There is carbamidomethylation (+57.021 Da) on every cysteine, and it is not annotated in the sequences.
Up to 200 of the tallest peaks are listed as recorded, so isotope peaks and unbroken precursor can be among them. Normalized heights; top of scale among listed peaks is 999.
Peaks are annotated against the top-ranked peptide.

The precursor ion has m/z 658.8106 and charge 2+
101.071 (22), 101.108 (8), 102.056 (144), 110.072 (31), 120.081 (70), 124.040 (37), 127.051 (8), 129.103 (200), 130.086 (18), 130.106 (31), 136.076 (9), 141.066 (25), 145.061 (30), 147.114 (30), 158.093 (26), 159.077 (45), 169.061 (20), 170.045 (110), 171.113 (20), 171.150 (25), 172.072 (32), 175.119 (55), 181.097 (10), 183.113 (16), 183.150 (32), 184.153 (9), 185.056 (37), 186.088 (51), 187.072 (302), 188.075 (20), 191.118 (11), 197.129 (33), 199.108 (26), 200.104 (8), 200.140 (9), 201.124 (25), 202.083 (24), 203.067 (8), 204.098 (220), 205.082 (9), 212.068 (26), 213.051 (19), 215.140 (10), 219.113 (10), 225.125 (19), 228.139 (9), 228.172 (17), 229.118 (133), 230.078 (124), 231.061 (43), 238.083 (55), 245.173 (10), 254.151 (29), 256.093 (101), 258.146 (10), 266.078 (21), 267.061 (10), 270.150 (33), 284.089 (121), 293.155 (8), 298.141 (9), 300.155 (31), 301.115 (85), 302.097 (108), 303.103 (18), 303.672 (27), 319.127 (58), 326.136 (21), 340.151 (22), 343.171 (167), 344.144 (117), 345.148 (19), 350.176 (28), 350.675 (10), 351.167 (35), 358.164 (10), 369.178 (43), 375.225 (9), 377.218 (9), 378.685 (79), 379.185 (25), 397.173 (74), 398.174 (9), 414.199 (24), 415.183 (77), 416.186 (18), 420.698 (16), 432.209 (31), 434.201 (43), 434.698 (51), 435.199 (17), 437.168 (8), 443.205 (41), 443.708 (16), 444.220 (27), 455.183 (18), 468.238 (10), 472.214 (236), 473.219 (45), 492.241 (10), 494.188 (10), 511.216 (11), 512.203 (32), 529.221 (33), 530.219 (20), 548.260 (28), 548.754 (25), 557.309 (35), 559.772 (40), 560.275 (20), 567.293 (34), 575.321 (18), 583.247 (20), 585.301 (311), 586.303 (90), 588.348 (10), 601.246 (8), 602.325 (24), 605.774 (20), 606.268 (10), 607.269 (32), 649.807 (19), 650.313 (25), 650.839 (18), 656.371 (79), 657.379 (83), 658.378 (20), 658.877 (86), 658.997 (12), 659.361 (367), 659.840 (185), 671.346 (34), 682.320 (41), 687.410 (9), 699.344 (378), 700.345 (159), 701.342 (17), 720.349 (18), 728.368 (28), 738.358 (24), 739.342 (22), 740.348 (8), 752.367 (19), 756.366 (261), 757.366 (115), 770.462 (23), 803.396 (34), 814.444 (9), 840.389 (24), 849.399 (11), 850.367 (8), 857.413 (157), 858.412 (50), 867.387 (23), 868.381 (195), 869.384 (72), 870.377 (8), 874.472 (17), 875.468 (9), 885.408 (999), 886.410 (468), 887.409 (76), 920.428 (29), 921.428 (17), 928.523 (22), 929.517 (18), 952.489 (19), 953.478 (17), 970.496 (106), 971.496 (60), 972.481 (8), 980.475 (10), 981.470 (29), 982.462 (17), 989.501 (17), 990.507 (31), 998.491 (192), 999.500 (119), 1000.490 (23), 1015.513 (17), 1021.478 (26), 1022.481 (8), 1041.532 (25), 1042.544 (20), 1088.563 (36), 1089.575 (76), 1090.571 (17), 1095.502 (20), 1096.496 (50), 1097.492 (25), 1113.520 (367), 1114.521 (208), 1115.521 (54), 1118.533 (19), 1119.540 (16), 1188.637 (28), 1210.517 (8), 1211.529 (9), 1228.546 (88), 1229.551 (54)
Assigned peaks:
  204.098 y2 +NA
  319.127 y3 +D
  432.209 y4 +L
  343.171 b3 +RAD
  472.214 b4 +E
  585.301 b5 +L
  699.344 b6 +N
  350.176 b6(2+)
  756.366 b7 +G
  378.685 b7(2+)
  885.408 b8 +E
  443.205 b8(2+)
  998.491 b9 +L
  1113.520 b10 +D
  186.088 y2-H2O
  187.072 y2-NH3
  301.115 y3-H2O
  302.097 y3-NH3
  414.199 y4-H2O
  415.183 y4-NH3
  601.246 y6-NH3
  567.293 b5-H2O
  682.320 b6-NH3
  738.358 b7-H2O
  739.342 b7-NH3
  868.381 b8-NH3
  434.201 b8-H2O(2+)
  434.698 b8-NH3(2+)
  980.475 b9-H2O
  981.470 b9-NH3
  1095.502 b10-H2O
  1096.496 b10-NH3
  548.260 b10-H2O(2+)
  548.754 b10-NH3(2+)
  605.774 b11-NH3(2+)
  444.220 a4
  557.309 a5
  671.346 a6
  728.368 a7
  857.413 a8
  970.496 a9
  649.807 precursor-H2O(2+)
  172.072 NG internal
  201.124 LD-CO internal
  202.083 DN-CO internal
  229.118 LD internal
  230.078 DN internal
  300.155 GEL internal
  340.151 DEL-H2O internal
  358.164 DEL internal
  102.056 immonium E
  188.075 y2-NH3 isotope
  303.103 y3-NH3 isotope
  350.675 b6(2+) isotope
  379.185 b7(2+) isotope
  416.186 y4-NH3 isotope
  435.199 b8-NH3(2+) isotope
  443.708 b8(2+) isotope
  473.219 b4 isotope
  586.303 b5 isotope
  650.313 precursor-H2O(2+) isotope
  700.345 b6 isotope
  701.342 b6 2nd isotope
  740.348 b7-NH3 isotope
  757.366 b7 isotope
  858.412 a8 isotope
  869.384 b8-NH3 isotope
  886.410 b8 isotope
  887.409 b8 2nd isotope
  971.496 a9 isotope
  999.500 b9 isotope
  1097.492 b10-NH3 isotope
  1114.521 b10 isotope
  1115.521 b10 2nd isotope
Peptide call: RADELNGELDNA (secure)
Modified residues: none; Share of listed intensity explained: 64%; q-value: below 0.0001; Neutral mass: 1315.607 Da; Order not shown by the fragments: R1-D3, N11-A12

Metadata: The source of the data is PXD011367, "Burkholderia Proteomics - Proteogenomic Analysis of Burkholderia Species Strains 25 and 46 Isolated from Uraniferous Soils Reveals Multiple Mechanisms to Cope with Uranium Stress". Sample: Burkholderia sp. H5.7(2011). The sample: strain: SRS-46; genome: SAMN08567954; material: cells; treatment: untreated (no uranium); dose: 0 µM uranium; time: 1 day; medium: 4 M medium with 0.04% yeast extract. The enzyme used for digestion was trypsin. Acquisition was done on Q Exactive.